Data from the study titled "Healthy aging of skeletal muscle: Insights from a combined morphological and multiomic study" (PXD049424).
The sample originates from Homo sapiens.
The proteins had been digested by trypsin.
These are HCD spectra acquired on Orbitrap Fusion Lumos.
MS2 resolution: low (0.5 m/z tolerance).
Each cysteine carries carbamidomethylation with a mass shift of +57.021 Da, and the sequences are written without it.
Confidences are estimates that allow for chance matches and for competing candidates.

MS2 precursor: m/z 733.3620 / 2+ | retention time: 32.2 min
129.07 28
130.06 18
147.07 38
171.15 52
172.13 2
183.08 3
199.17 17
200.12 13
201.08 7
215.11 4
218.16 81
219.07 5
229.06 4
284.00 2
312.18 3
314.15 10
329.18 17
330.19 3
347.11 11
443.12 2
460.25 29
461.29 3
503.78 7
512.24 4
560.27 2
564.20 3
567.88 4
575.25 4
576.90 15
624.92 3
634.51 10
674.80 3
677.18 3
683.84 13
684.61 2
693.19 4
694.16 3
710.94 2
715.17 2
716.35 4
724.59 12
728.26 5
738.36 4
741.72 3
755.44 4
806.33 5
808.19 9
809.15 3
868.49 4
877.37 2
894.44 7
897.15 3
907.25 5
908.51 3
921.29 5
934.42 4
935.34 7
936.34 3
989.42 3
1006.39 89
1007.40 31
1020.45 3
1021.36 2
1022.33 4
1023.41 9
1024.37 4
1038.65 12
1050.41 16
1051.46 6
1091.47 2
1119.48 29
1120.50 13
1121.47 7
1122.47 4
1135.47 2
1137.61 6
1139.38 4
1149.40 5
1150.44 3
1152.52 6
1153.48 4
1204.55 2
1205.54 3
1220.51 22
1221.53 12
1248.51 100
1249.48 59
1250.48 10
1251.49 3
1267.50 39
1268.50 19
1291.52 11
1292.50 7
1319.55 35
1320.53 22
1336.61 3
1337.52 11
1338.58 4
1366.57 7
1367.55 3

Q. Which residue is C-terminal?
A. The residue is lysine (K).

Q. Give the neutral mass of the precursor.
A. Subtract 1.00728 from the m/z and multiply the result by 2: 1464.709 Da.

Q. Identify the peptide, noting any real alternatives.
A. VVDEERYDIEAK
Chance of being right: 99%

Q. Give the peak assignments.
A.
b10 1248.51
b8 1006.39
y2 218.16
b10 M+1 1249.48
a2 171.15
y10 1267.50
y1 147.07
b11 1319.55
b8 M+1 1007.40
b9 1119.48
y4 460.25
y1-H2O 129.07
a10 1220.51
b11 M+1 1320.53
y10 M+1 1268.50
b2 199.17
y3-H2O 329.18
y9++ 576.90
y11++ 683.84
b9 M+1 1120.50
parent-H2O++ 724.59
a11 1291.52
y3 347.11
y10++ 634.51
b3 314.15
y8 1023.41
y11 1366.57
y7 894.44
y9 1152.52
b6 728.26
y8++ 512.24
y8 M+1 1024.37
y9 M+1 1153.48
y6 738.36
y5 575.25
y11 M+1 1367.55
y4 M+1 461.29
b8-NH3 989.42
y7-NH3 877.37
y9-NH3 1135.47
b4 443.12
a9 1091.47